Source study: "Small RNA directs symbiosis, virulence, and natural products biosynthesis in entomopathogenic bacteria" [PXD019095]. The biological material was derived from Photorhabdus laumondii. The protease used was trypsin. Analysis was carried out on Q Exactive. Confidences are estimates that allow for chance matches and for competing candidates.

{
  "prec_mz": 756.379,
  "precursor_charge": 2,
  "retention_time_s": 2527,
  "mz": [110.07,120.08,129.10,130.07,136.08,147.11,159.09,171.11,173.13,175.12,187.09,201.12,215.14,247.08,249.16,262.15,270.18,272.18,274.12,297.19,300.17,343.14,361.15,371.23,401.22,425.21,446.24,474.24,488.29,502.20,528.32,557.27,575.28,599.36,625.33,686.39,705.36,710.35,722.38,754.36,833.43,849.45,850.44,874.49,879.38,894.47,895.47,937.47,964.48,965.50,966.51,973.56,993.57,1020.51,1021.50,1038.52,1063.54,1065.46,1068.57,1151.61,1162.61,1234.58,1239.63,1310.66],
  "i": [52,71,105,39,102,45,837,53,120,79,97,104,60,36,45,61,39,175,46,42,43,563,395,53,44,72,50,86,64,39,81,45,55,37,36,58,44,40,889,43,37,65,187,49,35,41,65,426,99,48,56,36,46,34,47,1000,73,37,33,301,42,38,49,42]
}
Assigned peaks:
175.12	y(1) +R
262.15	y(2) +S
425.21	y(3) +Y
625.33	y(5) +SL
722.38	y(6) +P
850.44	y(7) +Q
937.47	y(8) +S
1038.52	y(9) +T
1151.61	y(10) +I
361.15	b(3) +SSW
474.24	b(4) +I
575.28	b(5) +T
705.36	y(6)-NH3
1020.51	y(9)-H2O
1021.50	y(9)-NH3
343.14	b(3)-H2O
557.27	b(5)-H2O
446.24	a(4)
173.13	SL-CO internal
201.12	SL internal
215.14	IT internal
272.18	WI-CO internal
274.12	SW internal
300.17	WI internal
401.22	WIT internal
136.08	Y immonium
159.09	W immonium
Rank 1: SSWITSQPSLYSR
Probability: 0.99
Mods: none
Formula: C67H102N18O22
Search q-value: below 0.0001
Protein's organism: Photorhabdus laumondii
Probable second peptide in the scan: LGVTPAKPQTIVVDYSAPNVAK, 3+, precursor 756.76. Ions: y(1) 147.11, b(2) 171.11, b(3) 270.18, b(4) 371.23, y(5) 528.32, y(7) 686.39, y(8) 849.45, y(9) 964.48, b(10) 993.57, y(10) 1063.54, y(11) 1162.61